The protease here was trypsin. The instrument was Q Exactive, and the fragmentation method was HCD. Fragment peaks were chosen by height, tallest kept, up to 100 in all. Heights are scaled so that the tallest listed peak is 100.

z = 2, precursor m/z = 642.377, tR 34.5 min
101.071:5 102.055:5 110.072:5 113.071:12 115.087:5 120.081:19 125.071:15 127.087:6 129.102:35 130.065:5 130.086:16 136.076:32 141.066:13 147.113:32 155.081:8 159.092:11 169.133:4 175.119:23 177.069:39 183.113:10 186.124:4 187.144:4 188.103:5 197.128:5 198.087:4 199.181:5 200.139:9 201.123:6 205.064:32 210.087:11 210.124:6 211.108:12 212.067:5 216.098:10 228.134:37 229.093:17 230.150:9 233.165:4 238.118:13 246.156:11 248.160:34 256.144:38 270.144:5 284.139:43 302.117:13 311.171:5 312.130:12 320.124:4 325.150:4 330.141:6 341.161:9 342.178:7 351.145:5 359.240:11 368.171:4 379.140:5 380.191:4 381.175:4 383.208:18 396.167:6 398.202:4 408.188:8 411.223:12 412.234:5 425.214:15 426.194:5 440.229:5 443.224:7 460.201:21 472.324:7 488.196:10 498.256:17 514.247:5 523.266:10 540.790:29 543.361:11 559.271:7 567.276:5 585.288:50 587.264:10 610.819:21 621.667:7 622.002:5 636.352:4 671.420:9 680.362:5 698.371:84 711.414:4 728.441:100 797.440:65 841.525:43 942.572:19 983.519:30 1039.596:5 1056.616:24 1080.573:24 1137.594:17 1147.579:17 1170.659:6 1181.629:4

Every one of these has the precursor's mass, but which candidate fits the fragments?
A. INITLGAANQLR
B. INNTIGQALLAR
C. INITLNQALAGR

Which one? B, INNTIGQALLAR. Series b and y, matched ions: 4 for A, 14 for B and 5 for C.

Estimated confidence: 0.99
Peak annotations:
175.119	y1 +R
246.156	y2 +A
359.240	y3 +L
472.324	y4 +L
543.361	y5 +A
671.420	y6 +Q
728.441	y7 +G
841.525	y8 +I
942.572	y9 +T
1056.616	y10 +N
1170.659	y11 +N
228.134	b2 +IN
342.178	b3 +N
443.224	b4 +T
711.414	y7-NH3
1039.596	y10-NH3
210.124	b2-H2O
211.108	b2-NH3
325.150	b3-NH3
425.214	b4-H2O
426.194	b4-NH3
200.139	a2
312.130	internal NNT-H2O
330.141	internal NNT
101.071	immonium Q